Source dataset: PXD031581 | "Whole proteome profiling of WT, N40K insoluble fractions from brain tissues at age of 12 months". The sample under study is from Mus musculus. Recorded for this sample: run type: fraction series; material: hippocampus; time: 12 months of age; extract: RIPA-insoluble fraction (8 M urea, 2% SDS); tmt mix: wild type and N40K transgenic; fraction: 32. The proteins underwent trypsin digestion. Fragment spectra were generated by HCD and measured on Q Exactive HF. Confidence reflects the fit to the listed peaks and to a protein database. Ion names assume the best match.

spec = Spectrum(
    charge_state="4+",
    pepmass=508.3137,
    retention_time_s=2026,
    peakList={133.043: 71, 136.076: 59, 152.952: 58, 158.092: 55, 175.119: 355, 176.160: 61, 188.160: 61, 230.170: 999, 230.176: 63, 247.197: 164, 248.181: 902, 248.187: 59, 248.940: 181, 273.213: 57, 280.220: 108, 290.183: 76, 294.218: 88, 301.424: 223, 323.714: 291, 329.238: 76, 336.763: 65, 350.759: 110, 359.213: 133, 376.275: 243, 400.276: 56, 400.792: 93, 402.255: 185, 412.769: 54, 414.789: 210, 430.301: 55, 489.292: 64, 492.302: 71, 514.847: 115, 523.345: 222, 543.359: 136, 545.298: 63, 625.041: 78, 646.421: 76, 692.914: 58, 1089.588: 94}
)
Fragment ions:
175.12: y1
646.42: y3
323.71: y3++
1089.59: y8
545.30: y8++
301.42: y9++++
294.22: b1++
350.76: b2++
414.79: b3++
514.85: b5++
543.36: b6++
692.91: b9++
158.09: y1-NH3
230.17: tag ion
Peptide candidates:
#1 (tmt)-K(tmt)LQLSGPSDNK(tmt)R 99%
Formula: C80[13C]12H159N22[15N]3O25
Taxon: Mus musculus
Measured neutral mass: 2029.226 Da
Order not shown by the fragments: P7-D9, N10-K11